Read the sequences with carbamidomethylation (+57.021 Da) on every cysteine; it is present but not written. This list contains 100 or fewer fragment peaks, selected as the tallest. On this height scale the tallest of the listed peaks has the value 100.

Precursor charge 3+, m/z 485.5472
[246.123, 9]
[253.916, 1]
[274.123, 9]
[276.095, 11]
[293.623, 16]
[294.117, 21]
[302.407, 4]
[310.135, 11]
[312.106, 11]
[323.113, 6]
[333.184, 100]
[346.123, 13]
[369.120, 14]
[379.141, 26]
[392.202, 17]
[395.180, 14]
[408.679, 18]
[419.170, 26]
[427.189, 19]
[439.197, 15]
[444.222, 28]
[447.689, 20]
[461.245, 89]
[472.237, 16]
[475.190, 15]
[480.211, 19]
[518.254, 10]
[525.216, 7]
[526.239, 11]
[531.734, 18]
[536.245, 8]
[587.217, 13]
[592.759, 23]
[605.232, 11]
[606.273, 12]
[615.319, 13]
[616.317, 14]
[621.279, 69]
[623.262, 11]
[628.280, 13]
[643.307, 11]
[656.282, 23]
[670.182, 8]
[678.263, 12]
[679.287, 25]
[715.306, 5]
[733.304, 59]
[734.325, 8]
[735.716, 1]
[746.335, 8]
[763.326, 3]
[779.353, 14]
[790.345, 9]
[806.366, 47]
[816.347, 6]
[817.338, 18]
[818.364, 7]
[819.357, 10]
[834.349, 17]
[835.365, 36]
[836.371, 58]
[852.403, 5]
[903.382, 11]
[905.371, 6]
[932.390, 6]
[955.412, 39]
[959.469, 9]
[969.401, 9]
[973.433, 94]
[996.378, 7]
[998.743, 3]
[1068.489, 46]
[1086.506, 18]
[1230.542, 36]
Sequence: [Glu->pyro-Glu]-EPCLHGGTCQGTR
Conf.: moderate, 70%
Lower-ranked matches: another sequence or form (very weak, 30%)
Fragment annotation:
- internal CL, 274.123
- b5^2, 310.135
- y3, 333.184
- b3, 369.120
- b8-H2O^2, 408.679
- y4-NH3, 444.222
- y4, 461.245
- y5, 621.279
- b7-H2O, 715.306
- b7, 733.304
- y7, 779.353
- b8-H2O, 816.347
- y8-H2O, 818.364
- b8, 834.349
- y8, 836.371
- y9-H2O, 955.412
- y9, 973.433
- y10-H2O, 1068.489
- y10, 1086.506

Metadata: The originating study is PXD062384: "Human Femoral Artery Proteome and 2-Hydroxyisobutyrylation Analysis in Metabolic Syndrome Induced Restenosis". Derived from Homo sapiens. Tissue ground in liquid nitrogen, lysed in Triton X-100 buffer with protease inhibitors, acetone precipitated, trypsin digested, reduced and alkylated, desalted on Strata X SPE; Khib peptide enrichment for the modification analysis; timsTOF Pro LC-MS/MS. Digestion of the proteins employed trypsin. The data come from timsTOF Pro. The software merged each recognised isotope cluster into one peak at charge 1.